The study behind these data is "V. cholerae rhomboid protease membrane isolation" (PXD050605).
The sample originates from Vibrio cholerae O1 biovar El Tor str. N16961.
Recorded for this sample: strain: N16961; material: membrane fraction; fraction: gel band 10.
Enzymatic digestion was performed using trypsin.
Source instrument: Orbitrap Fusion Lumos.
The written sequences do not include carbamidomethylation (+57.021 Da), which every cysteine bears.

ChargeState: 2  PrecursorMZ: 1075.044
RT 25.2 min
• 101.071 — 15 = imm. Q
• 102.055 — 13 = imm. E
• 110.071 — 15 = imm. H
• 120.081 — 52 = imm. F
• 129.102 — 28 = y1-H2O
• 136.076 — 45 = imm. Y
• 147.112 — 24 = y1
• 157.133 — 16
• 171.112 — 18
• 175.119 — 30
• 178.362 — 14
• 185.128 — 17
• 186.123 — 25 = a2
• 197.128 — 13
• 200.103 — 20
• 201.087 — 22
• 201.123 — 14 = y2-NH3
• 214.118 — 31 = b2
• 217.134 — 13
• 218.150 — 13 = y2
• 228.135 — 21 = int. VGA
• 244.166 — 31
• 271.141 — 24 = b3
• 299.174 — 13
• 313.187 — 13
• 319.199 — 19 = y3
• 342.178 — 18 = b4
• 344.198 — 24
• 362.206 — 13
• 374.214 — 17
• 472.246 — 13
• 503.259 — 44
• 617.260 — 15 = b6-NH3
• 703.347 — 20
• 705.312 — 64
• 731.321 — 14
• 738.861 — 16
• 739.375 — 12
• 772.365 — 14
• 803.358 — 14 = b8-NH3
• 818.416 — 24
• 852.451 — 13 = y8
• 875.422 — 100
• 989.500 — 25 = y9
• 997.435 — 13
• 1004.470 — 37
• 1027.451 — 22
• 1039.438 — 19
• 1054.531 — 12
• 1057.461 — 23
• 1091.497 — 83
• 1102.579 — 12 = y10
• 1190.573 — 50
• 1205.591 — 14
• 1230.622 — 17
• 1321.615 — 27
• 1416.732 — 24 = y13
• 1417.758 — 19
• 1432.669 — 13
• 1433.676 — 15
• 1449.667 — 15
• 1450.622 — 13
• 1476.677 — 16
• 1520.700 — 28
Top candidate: NVGAYEVSVQLHSEVFATAK
Confidence: strong, 90%
Modified residues: none
Molecular formula: C96H149N25O31
Calculated mass: 2148.0851 Da
Share of listed intensity explained: 31%
Cleavages seen: 10 of 19
Protein: Large ribosomal subunit protein bL9 (rplI, Q9KUY9)
Taxon: Vibrio cholerae
Measured neutral mass: 2148.073 Da
Residues whose order the peaks leave open: N1-V2, Y5-V7, S8-Q10, S13-A17